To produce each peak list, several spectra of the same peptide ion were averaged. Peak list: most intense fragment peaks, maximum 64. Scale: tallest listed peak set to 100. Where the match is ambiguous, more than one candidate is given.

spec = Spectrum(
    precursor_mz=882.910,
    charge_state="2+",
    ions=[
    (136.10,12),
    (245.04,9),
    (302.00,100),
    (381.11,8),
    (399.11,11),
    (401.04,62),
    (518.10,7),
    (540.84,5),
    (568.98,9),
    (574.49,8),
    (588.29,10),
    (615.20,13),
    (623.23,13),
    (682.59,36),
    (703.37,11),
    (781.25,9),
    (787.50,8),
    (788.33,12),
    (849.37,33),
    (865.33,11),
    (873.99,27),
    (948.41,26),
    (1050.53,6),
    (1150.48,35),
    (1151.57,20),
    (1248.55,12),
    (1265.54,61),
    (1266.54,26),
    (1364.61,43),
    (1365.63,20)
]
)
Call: GDEVVDTTVDKQDESK
Confidence in the match: highly likely
PTMs: none | Chemical formula: C71H117N19O33 | Share of listed intensity explained: 81% | Order not shown by the fragments: G1-E3, D10-K16
Fragment matches: {"302.00": "b3", "401.04": "b4", "588.29": "y5-18", "615.20": "b6", "682.59": "y12^2", "788.33": "y14-18^2 or y14-17^2", "849.37": "y7", "873.99": "precursor-18^2", "948.41": "y8", "1150.48": "y10", "1151.57": "y10+i", "1248.55": "y11-17", "1265.54": "y11", "1266.54": "y11+i", "1364.61": "y12", "1365.63": "y12+i"}

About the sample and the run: The sample material stems from Zea mays. Fragmentation used: HCD. Fragment masses are of low resolution, good to about 0.5 m/z.